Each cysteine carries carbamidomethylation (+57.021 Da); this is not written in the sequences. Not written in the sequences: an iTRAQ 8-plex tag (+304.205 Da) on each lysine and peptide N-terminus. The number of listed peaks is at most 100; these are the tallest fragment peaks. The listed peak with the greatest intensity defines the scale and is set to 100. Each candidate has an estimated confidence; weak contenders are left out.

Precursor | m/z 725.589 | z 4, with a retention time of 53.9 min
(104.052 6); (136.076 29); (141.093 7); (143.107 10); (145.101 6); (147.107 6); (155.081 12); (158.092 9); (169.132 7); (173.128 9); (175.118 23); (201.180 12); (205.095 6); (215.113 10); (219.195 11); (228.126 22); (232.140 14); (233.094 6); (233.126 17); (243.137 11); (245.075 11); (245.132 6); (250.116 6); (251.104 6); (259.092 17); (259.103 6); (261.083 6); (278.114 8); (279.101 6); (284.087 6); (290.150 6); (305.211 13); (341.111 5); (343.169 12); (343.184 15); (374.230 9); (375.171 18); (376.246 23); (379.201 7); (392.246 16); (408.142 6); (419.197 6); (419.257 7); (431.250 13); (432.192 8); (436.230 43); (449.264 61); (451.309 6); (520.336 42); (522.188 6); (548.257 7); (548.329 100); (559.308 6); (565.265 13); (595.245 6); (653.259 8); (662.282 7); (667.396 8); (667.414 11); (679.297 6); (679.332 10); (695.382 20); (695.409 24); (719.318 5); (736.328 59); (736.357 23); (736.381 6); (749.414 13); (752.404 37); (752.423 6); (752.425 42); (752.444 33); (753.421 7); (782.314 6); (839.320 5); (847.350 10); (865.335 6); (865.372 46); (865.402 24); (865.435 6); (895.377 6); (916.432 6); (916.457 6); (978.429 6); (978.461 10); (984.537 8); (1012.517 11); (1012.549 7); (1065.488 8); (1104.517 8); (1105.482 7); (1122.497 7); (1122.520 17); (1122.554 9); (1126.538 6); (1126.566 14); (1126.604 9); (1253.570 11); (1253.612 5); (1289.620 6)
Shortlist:
#1 SGVFGPYNYDELMGSLEGNEGFGR: very strong
Chemical formula: C121[13C]7H187N32[15N]O42S
Calculated mass: 2898.3437 Da
Intensity explained: 54%
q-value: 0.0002
Observed mass: 2898.327 Da
Order not shown by the fragments: P6-Y7, Y9-L12, G18-N19, G21-F22
Interpreted peaks: 175.118 y1; 232.140 y2; 436.230 y4; 565.265 y5; 736.328 y7; 865.372 y8; 978.461 y9; 1065.488 y10; 1122.520 y11; 1253.570 y12; 392.246 b1; 449.264 b2; 548.329 b3; 695.409 b4; 752.425 b5; 1012.549 b7; 1126.566 b8; 158.092 y1-17; 215.113 y2-17; 419.197 y4-17; 548.257 y5-17; 662.282 y6-17; 719.318 y7-17; 1104.517 y11-18; 1105.482 y11-17; 431.250 b2-18; 520.336 a3; 984.537 a7; 155.081 GP internal; 205.095 FG internal; 245.075 DE internal; 245.132 LM internal; 250.116 YN-28 internal; 278.114 YN internal; 408.142 YDE internal; 653.259 PYNYD internal; 104.052 M immonium; 136.076 Y immonium; 305.211 tag ion

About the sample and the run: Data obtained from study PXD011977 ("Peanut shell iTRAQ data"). Sample source (organism): Arachis hypogaea. Conditions of this sample: run type: fraction series; material: shell; extract: high-pH reversed-phase peptide fraction; itraq channels: mixed treatment conditions. Digestion of the proteins employed trypsin. Acquisition instrument: TripleTOF 5600.